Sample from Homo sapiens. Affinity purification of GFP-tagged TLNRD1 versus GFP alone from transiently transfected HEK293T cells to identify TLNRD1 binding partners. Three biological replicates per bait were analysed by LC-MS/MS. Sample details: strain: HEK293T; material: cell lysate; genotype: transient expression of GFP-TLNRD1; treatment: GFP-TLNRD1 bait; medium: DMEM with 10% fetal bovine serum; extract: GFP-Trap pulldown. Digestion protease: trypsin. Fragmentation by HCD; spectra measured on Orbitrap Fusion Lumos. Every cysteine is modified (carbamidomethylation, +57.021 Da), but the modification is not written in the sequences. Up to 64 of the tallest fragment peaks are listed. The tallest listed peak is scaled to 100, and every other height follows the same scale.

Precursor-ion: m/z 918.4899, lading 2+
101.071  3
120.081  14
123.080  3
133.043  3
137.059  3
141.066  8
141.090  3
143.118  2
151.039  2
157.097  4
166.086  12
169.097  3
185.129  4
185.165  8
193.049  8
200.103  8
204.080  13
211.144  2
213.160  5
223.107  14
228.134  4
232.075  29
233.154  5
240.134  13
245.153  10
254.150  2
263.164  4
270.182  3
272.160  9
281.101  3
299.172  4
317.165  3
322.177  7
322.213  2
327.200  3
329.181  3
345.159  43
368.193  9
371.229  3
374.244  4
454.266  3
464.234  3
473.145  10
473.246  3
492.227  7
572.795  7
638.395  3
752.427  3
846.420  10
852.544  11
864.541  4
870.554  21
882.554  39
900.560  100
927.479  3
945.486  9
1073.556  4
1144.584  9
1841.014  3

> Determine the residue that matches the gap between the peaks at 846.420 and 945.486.
Gap of 99.066 observed, consistent with residue mass 99.068 for valine (V).

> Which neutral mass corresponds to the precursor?
Neutral mass = 2 × (m/z − 1.00728) = 1834.965 Da.

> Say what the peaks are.
b3: 345.159
b2: 232.075
immonium F: 120.081
y2: 223.107
a2: 204.080
y1: 166.086
b8: 846.420
b11: 1144.584
SAL internal: 272.160
b9: 945.486
y3: 322.177
b4: 492.227
b10: 1073.556
VQA internal: 299.172
VSAL internal: 371.229
a3: 317.165
a4: 464.234
immonium Q: 101.071
b9-H2O: 927.479
LVG internal: 270.182
AVSA internal: 329.181
a1: 133.043
SAL-H2O internal: 254.150

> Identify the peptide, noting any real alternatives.
CALFSGPLVQAVSALVGF (0.99)

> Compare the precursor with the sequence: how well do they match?
The calculated m/z comes out at 918.4898, for an error of +0.1 ppm.

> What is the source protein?
Talin rod domain-containing protein 1 (TLNRD1, Q9H1K6), residues 247 to 264.

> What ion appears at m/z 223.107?
Assignment for m/z 223.107: y2, i.e. the last 2 residues (GF), charge 1+.

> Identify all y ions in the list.
y1, y2 and y3.